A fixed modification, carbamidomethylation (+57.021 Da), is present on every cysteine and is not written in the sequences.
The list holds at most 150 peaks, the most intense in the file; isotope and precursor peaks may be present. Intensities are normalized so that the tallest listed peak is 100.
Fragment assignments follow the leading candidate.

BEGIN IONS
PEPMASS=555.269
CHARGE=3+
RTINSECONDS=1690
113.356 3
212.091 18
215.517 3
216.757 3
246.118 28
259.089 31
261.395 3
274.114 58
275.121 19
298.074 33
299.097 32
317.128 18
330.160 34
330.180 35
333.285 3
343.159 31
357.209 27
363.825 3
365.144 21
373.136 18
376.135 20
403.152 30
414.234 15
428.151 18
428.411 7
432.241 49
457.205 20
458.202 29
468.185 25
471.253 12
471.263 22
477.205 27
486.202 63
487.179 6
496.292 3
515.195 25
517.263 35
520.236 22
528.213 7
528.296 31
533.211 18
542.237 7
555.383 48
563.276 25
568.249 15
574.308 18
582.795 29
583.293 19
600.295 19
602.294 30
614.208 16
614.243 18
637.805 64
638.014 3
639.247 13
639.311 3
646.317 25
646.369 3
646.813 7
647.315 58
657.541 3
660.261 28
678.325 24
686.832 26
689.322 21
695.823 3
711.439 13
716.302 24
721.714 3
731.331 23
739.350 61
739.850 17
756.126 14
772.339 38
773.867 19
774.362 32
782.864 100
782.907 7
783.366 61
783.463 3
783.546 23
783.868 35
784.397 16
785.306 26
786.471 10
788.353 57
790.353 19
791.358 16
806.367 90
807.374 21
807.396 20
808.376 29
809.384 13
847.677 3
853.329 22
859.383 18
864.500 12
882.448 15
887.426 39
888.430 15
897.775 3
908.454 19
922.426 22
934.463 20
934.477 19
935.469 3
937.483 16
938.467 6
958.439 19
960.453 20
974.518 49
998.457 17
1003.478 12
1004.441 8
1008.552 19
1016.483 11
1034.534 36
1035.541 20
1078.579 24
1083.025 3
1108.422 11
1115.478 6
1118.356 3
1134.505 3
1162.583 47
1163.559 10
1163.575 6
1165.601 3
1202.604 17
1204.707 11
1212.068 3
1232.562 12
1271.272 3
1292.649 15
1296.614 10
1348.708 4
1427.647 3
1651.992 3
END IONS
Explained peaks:
ion	m/z
y_4	432.241
y_5 +M	563.276
y_7 +NE	806.367
y_8 +K	934.463
y_9(2+) +V	517.263
y_10 +E	1162.583
y_11(2+) +E	646.317
y_12(2+) +W	739.350
y_13(2+) +S	782.864
b_10	1232.562
y_4-H2O	414.234
y_7-H2O	788.353
y_11-NH3(2+)	637.805
y_13-H2O(2+)	773.867
y_13-NH3(2+)	774.362
int EVK	357.209
int EVKN	471.253
y_11(2+) iso1	646.813
y_12(2+) iso1	739.850
y_13(2+) iso1	783.366
y_13(2+) iso2	783.868
y_7 iso1	807.374
y_8 iso1	935.469
Candidate peptides:
1. VSWEEVKNEMVGEK (99%)
Modified residues: none
Calculated monoisotopic mass: 1662.7923 Da
Bonds covered: 9 of 13
Protein's organism: Mus musculus
Neutral mass: 1662.785 Da

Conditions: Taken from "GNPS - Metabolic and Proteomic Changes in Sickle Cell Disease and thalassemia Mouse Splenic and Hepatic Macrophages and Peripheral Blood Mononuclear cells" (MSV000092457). Sample source (organism): Mus musculus. Sample conditions: material: spleen macrophages; health: beta-thalassemia; genotype: Hbbth3/+ (heterozygous beta1/beta2 globin deletion). Protease used: trypsin. The mass spectrometer used for acquisition was timsTOF Pro 2.